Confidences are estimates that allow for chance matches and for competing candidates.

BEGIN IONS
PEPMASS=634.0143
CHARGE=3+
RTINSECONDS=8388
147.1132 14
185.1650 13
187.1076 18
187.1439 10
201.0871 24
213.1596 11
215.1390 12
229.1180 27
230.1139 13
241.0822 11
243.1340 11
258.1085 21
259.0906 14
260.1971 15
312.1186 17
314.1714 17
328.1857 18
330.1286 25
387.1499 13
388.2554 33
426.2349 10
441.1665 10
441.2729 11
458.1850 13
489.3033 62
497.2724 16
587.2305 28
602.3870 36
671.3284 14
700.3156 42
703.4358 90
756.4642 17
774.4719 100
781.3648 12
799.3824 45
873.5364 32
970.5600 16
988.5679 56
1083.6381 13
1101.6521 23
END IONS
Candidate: GAEEAELVIDVATLTGAIK (confident)
Mods: none; Precursor error: +0.5 ppm; Bond coverage: 15 of 18; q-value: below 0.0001; Protein: Aminopeptidase (B9G79_06505, A0A1Z3N6X9); Protein positions: 379-397; Observed mass: 1899.021 Da; Order not shown by the fragments: G1-E3, G16-A17
Peak labels: 774.4719 [y8], 703.4358 [y7], 489.3033 [y5], 988.5679 [y10], 799.3824 [b8], 700.3156 [b7], 602.3870 [y6], 388.2554 [y4], 873.5364 [y9], 587.2305 [b6], 229.1180 [internal ID], 330.1286 [internal AEE], 201.0871 [internal AE], 1101.6521 [y11], 258.1085 [b3], 328.1857 [internal VID], 314.1714 [internal AEL], 756.4642 [y8-H2O], 312.1186 [internal AEE-H2O], 970.5600 [y10-H2O], 260.1971 [y2], 259.0906 [internal EE], 147.1132 [y1], 387.1499 [b4], 230.1139 [a3], 458.1850 [b5], 1083.6381 [y11-H2O], 185.1650 [internal LV-CO], 215.1390 [internal TL], 241.0822 [internal EE-H2O], 213.1596 [internal LV], 243.1340 [internal EL], 441.2729 [internal LVID], 187.1439 [internal TL-CO]

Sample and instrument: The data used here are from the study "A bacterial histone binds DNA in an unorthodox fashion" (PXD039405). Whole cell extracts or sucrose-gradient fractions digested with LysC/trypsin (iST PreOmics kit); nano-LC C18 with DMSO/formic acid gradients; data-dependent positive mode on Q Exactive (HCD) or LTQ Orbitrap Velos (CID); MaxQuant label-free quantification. Sample conditions: organism: Bdellovibrio bacteriovorus; material: cells; extract: whole cell extract; method: Q Exactive, HCD, 120 min gradient. Digested with trypsin. The peptide ions were fragmented by HCD.